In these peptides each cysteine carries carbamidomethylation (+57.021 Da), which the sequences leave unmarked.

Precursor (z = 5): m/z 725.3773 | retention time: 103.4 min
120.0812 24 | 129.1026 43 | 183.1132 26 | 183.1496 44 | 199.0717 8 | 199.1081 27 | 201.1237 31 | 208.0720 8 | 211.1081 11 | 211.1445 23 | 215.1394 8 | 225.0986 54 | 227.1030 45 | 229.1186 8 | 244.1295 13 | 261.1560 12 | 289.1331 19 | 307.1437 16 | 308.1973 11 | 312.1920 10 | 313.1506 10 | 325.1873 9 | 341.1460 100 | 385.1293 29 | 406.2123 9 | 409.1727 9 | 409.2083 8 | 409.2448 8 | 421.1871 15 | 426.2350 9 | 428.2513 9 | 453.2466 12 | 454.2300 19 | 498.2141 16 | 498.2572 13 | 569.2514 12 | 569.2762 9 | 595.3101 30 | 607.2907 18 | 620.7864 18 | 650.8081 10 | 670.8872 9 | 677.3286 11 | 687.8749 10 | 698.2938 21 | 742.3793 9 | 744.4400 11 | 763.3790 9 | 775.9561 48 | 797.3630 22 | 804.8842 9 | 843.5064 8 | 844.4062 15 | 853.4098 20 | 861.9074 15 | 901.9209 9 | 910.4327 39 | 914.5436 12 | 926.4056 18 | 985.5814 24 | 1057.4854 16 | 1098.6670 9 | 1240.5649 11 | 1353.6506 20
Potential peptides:
#1 EVESVTPEHCIFASNTSALPINQIAAVSKRPEK (90%)
PTMs: only the fixed ones | Chemical formula: C157H256N44O52S | Theoretical neutral mass: 3621.8461 Da | Precursor mass error: +1.1 ppm | Matched intensity: 20% | Backbone bonds with an ion: 8 of 32 | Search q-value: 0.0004 | Neutral mass: 3621.850 Da | Residues whose order the peaks leave open: E1-V2, E3-L19, P20-I21, N22-Q23, S28-K33
Peak identities:
120.0812 24 imm(F) | 129.1026 43 y1-H2O | 183.1132 26 ? | 183.1496 44 ? | 199.0717 8 ? | 199.1081 27 ? | 201.1237 31 a2 | 208.0720 8 ? | 211.1081 11 b2-H2O | 211.1445 23 ? | 215.1394 8 ? | 225.0986 54 ? | 227.1030 45 ? | 229.1186 8 b2 | 244.1295 13 ? | 261.1560 12 ? | 289.1331 19 ? | 307.1437 16 ? | 308.1973 11 ? | 312.1920 10 ? | 313.1506 10 ? | 325.1873 9 ? | 341.1460 100 ? | 385.1293 29 ? | 406.2123 9 ? | 409.1727 9 ? | 409.2083 8 ? | 409.2448 8 ? | 421.1871 15 ? | 426.2350 9 ? | 428.2513 9 ? | 453.2466 12 ? | 454.2300 19 ? | 498.2141 16 ? | 498.2572 13 ? | 569.2514 12 ? | 569.2762 9 ? | 595.3101 30 ? | 607.2907 18 ? | 620.7864 18 ? | 650.8081 10 ? | 670.8872 9 y12 2+ | 677.3286 11 ? | 687.8749 10 ? | 698.2938 21 ? | 742.3793 9 ? | 744.4400 11 y6 | 763.3790 9 ? | 775.9561 48 y14 2+ | 797.3630 22 ? | 804.8842 9 ? | 843.5064 8 y7 | 844.4062 15 ? | 853.4098 20 ? | 861.9074 15 ? | 901.9209 9 ? | 910.4327 39 ? | 914.5436 12 y8 | 926.4056 18 ? | 985.5814 24 y9 | 1057.4854 16 ? | 1098.6670 9 y10 | 1240.5649 11 ? | 1353.6506 20 ?

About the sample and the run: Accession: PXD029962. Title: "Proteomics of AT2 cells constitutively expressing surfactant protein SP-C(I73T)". The sample originates from Mus musculus. Experimental condition: strain: C57BL/6J; material: isolated lung alveolar type 2 cells; genotype: wild type (WT/CreERT). Proteins were cut into peptides with trypsin. Recorded with HCD fragmentation (instrument: Q Exactive HF).